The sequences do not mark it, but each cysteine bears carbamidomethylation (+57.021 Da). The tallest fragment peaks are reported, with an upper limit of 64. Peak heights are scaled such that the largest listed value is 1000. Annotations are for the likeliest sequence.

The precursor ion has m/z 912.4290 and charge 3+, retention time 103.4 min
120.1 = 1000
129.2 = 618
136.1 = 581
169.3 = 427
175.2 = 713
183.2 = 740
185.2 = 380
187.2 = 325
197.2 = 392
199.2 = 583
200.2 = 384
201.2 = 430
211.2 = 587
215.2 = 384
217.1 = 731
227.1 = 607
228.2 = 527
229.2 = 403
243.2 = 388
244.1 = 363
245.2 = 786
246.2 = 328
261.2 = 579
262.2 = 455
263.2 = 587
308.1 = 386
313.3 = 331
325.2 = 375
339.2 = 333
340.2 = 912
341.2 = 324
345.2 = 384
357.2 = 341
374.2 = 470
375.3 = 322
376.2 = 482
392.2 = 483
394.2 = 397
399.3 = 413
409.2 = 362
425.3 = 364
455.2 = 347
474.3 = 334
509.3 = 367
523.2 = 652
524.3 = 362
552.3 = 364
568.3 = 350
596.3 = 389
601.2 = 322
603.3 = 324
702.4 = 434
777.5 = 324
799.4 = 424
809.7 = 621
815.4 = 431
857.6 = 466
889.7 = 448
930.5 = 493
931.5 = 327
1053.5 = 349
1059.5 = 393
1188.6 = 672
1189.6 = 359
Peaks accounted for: 175.2 = y1 +R | 809.7 = y14^2 | 889.7 = y15^2 +C | 211.2 = b2 +[Gln->pyro-Glu]-QV | 340.2 = b3 +E | 183.2 = a2 | 120.1 = F immonium
Top candidate: [Gln->pyro-Glu]-QVELNPFFCPDADKLDALDELM[Oxidation]R [60%]

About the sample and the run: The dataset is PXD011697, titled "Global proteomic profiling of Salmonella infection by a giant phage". The origin of the sample is Salmonella phage SPN3US. Protein digestion was performed with trypsin. Run on Orbitrap Fusion Lumos. Fragment masses are of low resolution, good to about 0.5 m/z.